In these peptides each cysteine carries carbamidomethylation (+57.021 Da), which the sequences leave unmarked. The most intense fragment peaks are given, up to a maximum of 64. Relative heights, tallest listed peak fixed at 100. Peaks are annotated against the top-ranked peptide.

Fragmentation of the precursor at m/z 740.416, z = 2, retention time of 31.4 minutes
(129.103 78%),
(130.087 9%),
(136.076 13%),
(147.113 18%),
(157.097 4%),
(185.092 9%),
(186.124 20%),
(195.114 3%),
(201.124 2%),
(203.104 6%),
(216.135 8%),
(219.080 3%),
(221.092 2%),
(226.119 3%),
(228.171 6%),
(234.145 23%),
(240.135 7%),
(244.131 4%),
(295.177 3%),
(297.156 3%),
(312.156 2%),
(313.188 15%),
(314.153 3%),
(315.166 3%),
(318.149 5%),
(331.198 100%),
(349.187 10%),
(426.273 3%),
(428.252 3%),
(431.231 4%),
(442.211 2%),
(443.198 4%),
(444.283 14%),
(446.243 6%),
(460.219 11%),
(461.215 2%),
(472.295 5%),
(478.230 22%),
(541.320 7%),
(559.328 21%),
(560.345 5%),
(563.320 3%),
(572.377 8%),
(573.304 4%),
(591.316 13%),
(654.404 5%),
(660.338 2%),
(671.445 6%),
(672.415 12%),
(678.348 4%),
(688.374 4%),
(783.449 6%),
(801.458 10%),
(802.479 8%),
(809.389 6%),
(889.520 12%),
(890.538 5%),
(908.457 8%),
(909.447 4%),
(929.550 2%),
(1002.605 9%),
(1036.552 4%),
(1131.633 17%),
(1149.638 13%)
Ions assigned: 147.11 [y1], 234.15 [y2], 331.20 [y3], 444.28 [y4], 572.38 [y5], 671.45 [y6], 889.52 [y8], 1002.61 [y9], 221.09 [b2], 349.19 [b3], 478.23 [b4], 591.32 [b5], 678.35 [b6], 809.39 [b7], 908.46 [b8], 1036.55 [b9], 1149.64 [b10], 129.10 [y1-H2O], 130.09 [y1-NH3], 216.14 [y2-H2O], 313.19 [y3-H2O], 426.27 [y4-H2O], 460.22 [b4-H2O], 573.30 [b5-H2O], 660.34 [b6-H2O], 563.32 [a5], 157.10 [internal PS-CO], 185.09 [internal PS], 186.12 [internal GK], 201.12 [internal LS], 219.08 [internal SM], 228.17 [internal VK], 297.16 [internal GKE-H2O], 315.17 [internal GKE], 318.15 [internal SMV], 428.25 [internal GKEL], 431.23 [internal LSMV], 446.24 [internal SMVK], 472.30 [internal MVKI], 136.08 [immonium Y]
First choice: YGKELSMVKIPSK (firm)
Calculated monoisotopic mass: 1478.8167 Da
Matched intensity: 77%
Backbone bonds with an ion: 11 of 12
Protein match: Acid-sensing ion channel 1 (ASIC1, P78348)
Organism: Homo sapiens
Stretches of unproven order: Y1-G2

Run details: The sample under study is from Homo sapiens. Digestion was done with trypsin. MS2 fragmentation method: HCD.